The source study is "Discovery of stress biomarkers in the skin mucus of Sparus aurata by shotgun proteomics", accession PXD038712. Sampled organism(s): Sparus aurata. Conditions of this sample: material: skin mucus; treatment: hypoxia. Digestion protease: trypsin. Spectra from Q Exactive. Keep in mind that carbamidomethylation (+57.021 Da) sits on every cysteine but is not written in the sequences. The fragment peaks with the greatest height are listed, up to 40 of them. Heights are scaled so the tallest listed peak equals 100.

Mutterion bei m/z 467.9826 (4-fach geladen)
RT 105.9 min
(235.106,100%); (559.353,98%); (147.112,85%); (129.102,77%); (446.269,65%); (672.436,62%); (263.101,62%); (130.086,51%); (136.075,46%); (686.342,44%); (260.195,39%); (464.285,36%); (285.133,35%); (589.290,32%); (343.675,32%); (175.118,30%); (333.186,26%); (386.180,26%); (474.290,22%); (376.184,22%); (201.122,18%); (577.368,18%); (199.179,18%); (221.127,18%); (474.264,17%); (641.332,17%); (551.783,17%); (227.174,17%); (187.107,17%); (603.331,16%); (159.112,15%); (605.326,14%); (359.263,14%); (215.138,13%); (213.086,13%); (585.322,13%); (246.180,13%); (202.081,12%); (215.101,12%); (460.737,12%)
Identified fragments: 147.112 (y1 +K), 260.195 (y2 +I), 359.263 (y3 +V), 474.290 (y4 +D), 603.331 (y5 +E), 386.180 (b3 +TFH), 129.102 (y1-H2O), 130.086 (y1-NH3), 585.322 (y5-H2O), 221.127 (a2), 136.075 (Y immonium)
Leading candidate: TFHMYSKEELEDVIK - 90%
Monoisotopic mass: 1867.9026 Da
Share of listed intensity explained: 31%
Cleavages seen: 6 of 14
From protein: Proteasome subunit alpha type (PSMA5, A0A2R2YUM3)
Location: 225-239
Protein's organism: Sparus aurata
Measured neutral mass: 1867.901 Da
Order not fixed by the main ion series: T1-H3, M4-L10
Probably mixed in: KIEFSLPDLEGR/3 at m/z 468.59, with 175.118 (y1), 474.264 (y4), 589.290 (y5), 605.326 (b5), 686.342 (y6)